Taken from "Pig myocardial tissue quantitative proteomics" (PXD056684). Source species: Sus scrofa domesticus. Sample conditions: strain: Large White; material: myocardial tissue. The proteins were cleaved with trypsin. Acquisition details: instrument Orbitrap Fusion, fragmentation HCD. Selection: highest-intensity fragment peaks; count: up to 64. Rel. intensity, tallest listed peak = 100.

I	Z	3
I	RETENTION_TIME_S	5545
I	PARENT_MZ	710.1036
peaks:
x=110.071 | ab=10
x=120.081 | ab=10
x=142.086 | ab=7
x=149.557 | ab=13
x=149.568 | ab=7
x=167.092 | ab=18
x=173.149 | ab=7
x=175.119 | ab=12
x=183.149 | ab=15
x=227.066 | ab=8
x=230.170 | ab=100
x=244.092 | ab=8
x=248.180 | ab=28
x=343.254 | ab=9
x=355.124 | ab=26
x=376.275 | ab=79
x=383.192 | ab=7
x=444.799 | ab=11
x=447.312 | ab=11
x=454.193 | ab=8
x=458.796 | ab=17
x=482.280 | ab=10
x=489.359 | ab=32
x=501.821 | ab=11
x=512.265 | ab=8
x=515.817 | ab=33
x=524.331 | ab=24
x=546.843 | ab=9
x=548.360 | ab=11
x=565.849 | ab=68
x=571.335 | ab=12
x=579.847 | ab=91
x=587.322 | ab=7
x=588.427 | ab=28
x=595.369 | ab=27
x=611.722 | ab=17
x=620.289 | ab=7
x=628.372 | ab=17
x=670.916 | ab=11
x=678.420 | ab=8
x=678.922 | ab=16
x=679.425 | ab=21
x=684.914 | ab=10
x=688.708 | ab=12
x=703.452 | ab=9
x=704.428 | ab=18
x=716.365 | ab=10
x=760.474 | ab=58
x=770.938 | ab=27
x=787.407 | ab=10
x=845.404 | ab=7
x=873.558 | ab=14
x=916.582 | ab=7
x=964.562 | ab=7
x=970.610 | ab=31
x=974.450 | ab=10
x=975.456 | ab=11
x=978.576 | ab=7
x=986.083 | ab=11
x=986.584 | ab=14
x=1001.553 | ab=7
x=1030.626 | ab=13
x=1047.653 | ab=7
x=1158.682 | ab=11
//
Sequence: [TMT6plex]-LK[TMT6plex]SENQPIGDVLK[TMT6plex] [0.99]
Formula: C87[13C]12H169N20[15N]3O27; Calculated mass: 2127.2872 Da; Precursor error: +0.8 ppm; Intensity explained: 53%; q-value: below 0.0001; Precursor neutral mass: 2127.289 Da
Annotated peaks: 376.275 -> y1, 489.359 -> y2, 588.427 -> y3, 703.452 -> y4, 760.474 -> y5, 873.558 -> y6, 970.610 -> y7, 343.254 -> b1, 916.582 -> b4, 458.796 -> b4++, 1030.626 -> b5, 515.817 -> b5++, 1158.682 -> b6, 579.847 -> b6++, 628.372 -> b7++, 684.914 -> b8++, 770.938 -> b10++, 571.335 -> b6-NH3++, 704.428 -> p-NH3+++, 244.092 -> internal EN, 383.192 -> internal PIGD, 230.170 -> tag ion